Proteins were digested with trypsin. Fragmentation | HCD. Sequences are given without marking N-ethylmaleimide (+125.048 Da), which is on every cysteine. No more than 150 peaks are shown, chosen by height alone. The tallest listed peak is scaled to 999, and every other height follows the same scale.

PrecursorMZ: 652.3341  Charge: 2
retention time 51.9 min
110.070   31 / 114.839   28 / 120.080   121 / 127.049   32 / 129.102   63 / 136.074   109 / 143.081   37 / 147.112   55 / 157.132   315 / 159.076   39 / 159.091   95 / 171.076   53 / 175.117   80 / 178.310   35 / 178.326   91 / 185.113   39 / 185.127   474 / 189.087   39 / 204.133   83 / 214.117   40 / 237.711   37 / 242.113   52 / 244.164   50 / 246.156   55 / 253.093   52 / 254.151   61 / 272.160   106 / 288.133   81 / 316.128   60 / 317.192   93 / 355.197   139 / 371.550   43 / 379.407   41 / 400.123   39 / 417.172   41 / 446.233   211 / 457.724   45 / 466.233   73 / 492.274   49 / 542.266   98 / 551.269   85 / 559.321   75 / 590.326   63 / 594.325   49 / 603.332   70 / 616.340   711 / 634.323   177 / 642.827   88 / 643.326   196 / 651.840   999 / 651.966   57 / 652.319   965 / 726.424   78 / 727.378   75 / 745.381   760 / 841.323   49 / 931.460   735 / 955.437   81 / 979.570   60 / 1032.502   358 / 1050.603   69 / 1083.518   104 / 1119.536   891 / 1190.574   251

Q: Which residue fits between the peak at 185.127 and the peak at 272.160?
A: Subtraction gives 87.033, which matches the residue mass of serine (S) (87.032).

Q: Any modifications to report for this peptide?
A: Yes. To report: deamidation on Q9.

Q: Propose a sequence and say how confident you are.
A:
1) IASTWEGIQ(deam)AAR (99%)

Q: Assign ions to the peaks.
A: internal AA at 143.08, a(2) at 157.13, internal AS at 159.08, imm(W) at 159.09, internal ST-H2O at 171.08, y(1) at 175.12, b(2) at 185.13, internal ST at 189.09, a(3) at 244.16, y(2) at 246.16, b(3)-H2O at 254.15, b(3) at 272.16, internal TW at 288.13, internal WE at 316.13, y(3) at 317.19, b(4)-H2O at 355.20, internal TWE at 417.17, y(4) at 446.23, y(8)-NH3++ at 457.72, y(8)++ at 466.23, y(10)-H2O++ at 551.27, y(5) at 559.32, y(6) at 616.34, p-H2O++ at 643.33, y(7)-H2O at 727.38, y(7) at 745.38, y(8) at 931.46, y(9) at 1032.50, y(10) at 1119.54, y(11) at 1190.57

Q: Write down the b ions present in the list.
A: b2 and b3.

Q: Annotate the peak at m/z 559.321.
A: m/z 559.321 is due to y(5), that is, the last 5 residues (IQAAR), charge 1+.

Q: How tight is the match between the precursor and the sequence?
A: Using the theoretical m/z of 652.3357, one obtains an error of -2.4 ppm.